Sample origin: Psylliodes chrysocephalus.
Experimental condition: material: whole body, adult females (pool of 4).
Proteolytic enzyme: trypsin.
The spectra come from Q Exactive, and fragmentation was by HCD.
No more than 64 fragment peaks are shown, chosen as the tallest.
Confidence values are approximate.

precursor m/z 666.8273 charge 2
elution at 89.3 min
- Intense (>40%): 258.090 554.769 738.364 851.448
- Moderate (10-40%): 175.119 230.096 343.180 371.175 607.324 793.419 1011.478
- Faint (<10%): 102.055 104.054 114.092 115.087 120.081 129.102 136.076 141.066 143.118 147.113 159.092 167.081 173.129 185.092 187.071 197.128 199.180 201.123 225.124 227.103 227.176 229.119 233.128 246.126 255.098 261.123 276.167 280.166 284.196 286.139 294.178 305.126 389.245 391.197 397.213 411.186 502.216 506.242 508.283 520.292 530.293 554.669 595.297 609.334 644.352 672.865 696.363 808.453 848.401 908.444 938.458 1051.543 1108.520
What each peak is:
| m/z | ion |
|---|---|
| 104.054 | imm. M |
| 175.119 | y1 |
| 197.128 | a2 |
| 225.124 | b2 |
| 230.096 | internal PC[+57.0215]-CO |
| 258.090 | internal PC[+57.0215] |
| 276.167 | y2 |
| 294.178 | a3 |
| 371.175 | internal IPC[+57.0215] |
| 502.216 | internal PC[+57.0215]IM |
| 506.242 | y8++ |
| 520.292 | y4 |
| 554.769 | y9++ |
| 595.297 | b5 |
| 607.324 | y5 |
| 738.364 | y6 |
| 851.448 | y7 |
| 1011.478 | y8 |
Sequence: [-17.0265]-QIPC[+57.0215]IMSMLTR
Chance of being right: 99%
Modifications: cyclisation to pyroglutamate on the N-terminus and carbamidomethylation on C4
Calculated monoisotopic mass: 1331.6400 Da
Mass error: +0.0 ppm
Intensity explained: 65%
Backbone bonds with an ion: 8 of 10
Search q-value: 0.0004
Source protein: Caspase-1 (PSYICH_LOCUS2600, A0A9P0G9E9)
Residues: 296-306
Order taken from the database: Q1-I2, M8-L9